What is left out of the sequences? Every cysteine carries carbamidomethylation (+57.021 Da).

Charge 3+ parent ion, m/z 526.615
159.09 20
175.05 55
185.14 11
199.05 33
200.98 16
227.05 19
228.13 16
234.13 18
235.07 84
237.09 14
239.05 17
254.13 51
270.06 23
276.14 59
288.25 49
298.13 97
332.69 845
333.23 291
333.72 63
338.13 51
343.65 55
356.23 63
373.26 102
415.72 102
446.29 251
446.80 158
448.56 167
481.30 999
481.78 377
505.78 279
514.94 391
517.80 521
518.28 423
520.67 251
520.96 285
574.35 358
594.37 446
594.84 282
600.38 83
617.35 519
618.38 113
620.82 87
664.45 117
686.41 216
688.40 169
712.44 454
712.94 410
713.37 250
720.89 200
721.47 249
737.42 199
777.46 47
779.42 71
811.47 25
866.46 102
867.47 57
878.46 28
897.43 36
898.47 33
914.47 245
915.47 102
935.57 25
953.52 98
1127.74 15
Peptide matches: {"HPRPEAPEIGRYR": "very high, 99%"}
Chemical formula: C69H108N24O19; Intensity explained: 41%; Protein match: Uncharacterized protein (BAE27_07920, A0A1E7YMT3); Taxon: Acidithiobacillus caldus; Observed mass: 1576.823 Da; Residues the ladder does not order: P4-E5, P7-E8, G10-R11
Identified fragments: y1 = 175.05 | y2 = 338.13 | y4^2 = 276.14 | y5 = 664.45 | y5^2 = 332.69 | y10^2 = 594.37 | y12^2 = 720.89 | b2 = 235.07 | b5 = 617.35 | b6 = 688.40 | b8 = 914.47 | b11^2 = 620.82 | b3-18 = 373.26 | b5-17 = 600.38 | b8-17 = 897.43 | y8^2 or y12^3 = 481.30 | precursor-18^3 = 520.96 | b5 isotope = 618.38 | b8 isotope = 915.47

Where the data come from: The analysed material came from Acidithiobacillus caldus. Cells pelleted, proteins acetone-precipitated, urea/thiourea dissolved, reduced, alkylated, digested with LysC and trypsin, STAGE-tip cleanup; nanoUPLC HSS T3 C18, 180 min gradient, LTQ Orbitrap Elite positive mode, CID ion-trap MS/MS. Sample details: material: planktonic cells. The proteins were cleaved with trypsin. Spectra from LTQ Orbitrap Elite. Fragments were measured at unit resolution, so match them within 0.5 m/z.